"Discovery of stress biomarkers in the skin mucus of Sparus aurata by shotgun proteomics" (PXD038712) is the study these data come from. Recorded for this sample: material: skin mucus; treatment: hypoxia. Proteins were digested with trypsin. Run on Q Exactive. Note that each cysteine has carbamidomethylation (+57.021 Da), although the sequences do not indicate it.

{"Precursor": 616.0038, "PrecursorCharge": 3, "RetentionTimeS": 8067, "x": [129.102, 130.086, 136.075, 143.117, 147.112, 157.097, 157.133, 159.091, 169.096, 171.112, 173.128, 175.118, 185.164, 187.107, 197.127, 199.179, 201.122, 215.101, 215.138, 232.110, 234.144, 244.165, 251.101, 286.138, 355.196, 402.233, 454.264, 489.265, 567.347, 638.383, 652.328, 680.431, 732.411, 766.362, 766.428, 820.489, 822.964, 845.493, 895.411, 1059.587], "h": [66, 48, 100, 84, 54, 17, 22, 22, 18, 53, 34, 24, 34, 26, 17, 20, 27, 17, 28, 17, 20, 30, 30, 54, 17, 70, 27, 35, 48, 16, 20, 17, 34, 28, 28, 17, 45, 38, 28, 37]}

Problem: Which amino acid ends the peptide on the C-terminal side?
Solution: That is lysine (K).

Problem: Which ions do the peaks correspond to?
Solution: 129.10 y1-H2O, 130.09 y1-NH3, 136.08 imm. Y, 147.11 y1, 234.14 y2, 355.20 b4, 402.23 y4, 454.26 internal-PSGLV, 489.27 y5, 567.35 b6, 652.33 y6, 680.43 b7, 766.36 y7, 820.49 b9-H2O, 895.41 y8

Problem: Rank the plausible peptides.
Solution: LPSGLVIASLENYSPASK
How sure: firm, 98%
Likely interfering peptide: AVDVITELLEK (2+, m/z 615.35): 171.11 b2, 286.14 b3, 732.41 y6, 845.49 y7, 1059.59 y9